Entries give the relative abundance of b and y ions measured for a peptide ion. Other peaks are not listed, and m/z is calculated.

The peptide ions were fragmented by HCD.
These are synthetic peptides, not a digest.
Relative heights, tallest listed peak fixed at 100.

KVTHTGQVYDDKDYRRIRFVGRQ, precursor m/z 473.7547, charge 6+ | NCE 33
  147.076:3 y(1)
  228.171:2 b(2)
  233.642:8 b(4)^2+
  284.166:2 b(5)^2+
  303.672:4 y(5)^2+
  312.677:9 b(6)^2+
  329.218:2 b(3)
  360.199:3 y(3)
  376.706:20 b(7)^2+
  396.579:3 y(9)^3+
  426.240:10 b(8)^2+
  438.264:6 y(7)^2+
  450.934:100 y(10)^3+
  459.267:2 y(4)
  466.277:13 b(4)
  489.276:23 y(11)^3+
  507.772:2 b(9)^2+
  531.974:27 y(12)^3+
  570.317:40 y(13)^3+
  608.659:62 y(14)^3+
  622.799:2 b(11)^2+
  663.013:52 y(15)^3+
  675.897:5 y(10)^2+
  696.036:23 y(16)^3+
  752.405:10 b(7)
  757.730:4 y(18)^3+
  791.412:3 y(19)^3+
  851.473:2 b(8)

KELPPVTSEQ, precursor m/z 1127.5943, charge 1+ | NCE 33
  371.229:2 b(3)
  464.199:1 y(4)
  468.282:3 b(4)
  660.320:8 y(6)
  664.403:10 b(6)
  757.373:100 y(7)
  765.451:8 b(7)
  852.483:4 b(8)
  870.457:7 y(8)
  981.525:8 b(9)

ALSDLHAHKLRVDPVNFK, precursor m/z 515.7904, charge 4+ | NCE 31
  147.113:6 y(1)
  185.128:13 b(2)
  294.181:5 y(2)
  408.224:3 y(3)
  520.963:12 y(13)^3+
  544.317:2 y(9)^2+
  558.658:17 y(14)^3+
  597.000:7 y(15)^3+
  604.345:17 y(5)
  608.364:2 y(10)^2+
  626.011:100 y(16)^3+
  663.706:11 y(17)^3+
  676.893:5 y(11)^2+
  712.412:8 y(12)^2+
  780.942:4 y(13)^2+